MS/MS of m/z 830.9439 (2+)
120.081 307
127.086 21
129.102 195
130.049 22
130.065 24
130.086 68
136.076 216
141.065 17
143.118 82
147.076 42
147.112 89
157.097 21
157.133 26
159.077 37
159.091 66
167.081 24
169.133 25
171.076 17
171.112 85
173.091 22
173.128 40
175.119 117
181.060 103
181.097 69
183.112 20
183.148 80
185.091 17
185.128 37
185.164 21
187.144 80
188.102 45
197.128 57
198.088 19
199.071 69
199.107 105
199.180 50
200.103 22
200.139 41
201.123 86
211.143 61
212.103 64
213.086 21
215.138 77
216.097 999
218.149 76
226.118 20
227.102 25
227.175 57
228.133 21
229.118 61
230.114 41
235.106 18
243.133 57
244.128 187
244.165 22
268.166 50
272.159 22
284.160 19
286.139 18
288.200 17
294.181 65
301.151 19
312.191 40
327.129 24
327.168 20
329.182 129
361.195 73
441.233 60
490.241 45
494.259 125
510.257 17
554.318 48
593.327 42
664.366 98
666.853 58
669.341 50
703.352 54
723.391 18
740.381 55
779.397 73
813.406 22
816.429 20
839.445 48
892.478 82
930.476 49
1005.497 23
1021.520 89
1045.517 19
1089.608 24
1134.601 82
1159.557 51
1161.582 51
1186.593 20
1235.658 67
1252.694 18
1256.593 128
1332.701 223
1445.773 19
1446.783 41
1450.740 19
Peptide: SQLPTLELDAVFEAK - 99%
Mods: none
Monoisotopic mass: 1659.8720 Da
Intensity explained: 64%
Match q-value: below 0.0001
Protein match: Band 7 domain-containing protein (PTTT1_LOCUS53803, A0A8J9XAH0)
Position in protein: 104-118
Taxon: Phaeodactylum tricornutum
Neutral mass: 1659.873 Da
Order not shown by the fragments: S1-Q2, F12-E13
Marked peaks: 147.112 y1 | 218.149 y2 | 494.259 y4 | 593.327 y5 | 664.366 y6 | 779.397 y7 | 892.478 y8 | 1021.520 y9 | 1134.601 y10 | 1235.658 y11 | 1332.701 y12 | 666.853 y12²⁺ | 1445.773 y13 | 723.391 y13²⁺ | 216.097 b2 | 329.182 b3 | 129.102 y1-H2O | 130.086 y1-NH3 | 200.139 y2-H2O | 201.123 y2-NH3 | 198.088 b2-H2O | 199.071 b2-NH3 | 510.257 b5-NH3 | 188.102 a2 | 143.118 int. AV-CO | 171.112 int. AV | 181.097 int. PT-H2O | 183.148 int. LP-CO | 187.144 int. TL-CO | 197.128 int. TL-H2O | 199.107 int. PT | 211.143 int. LP | 215.138 int. TL | 229.118 int. LD | 243.133 int. LE | 286.139 int. DAV | 294.181 int. LPT-H2O | 312.191 int. LPT | 441.233 int. PTLE | 554.318 int. PTLEL | 669.341 int. PTLELD | 120.081 imm(F)

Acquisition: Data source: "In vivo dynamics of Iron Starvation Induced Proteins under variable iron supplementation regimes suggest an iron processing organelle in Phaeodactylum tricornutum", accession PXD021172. Source species: Phaeodactylum tricornutum. The sample: material: cells. Digested with trypsin. MS/MS acquired on Q Exactive Plus.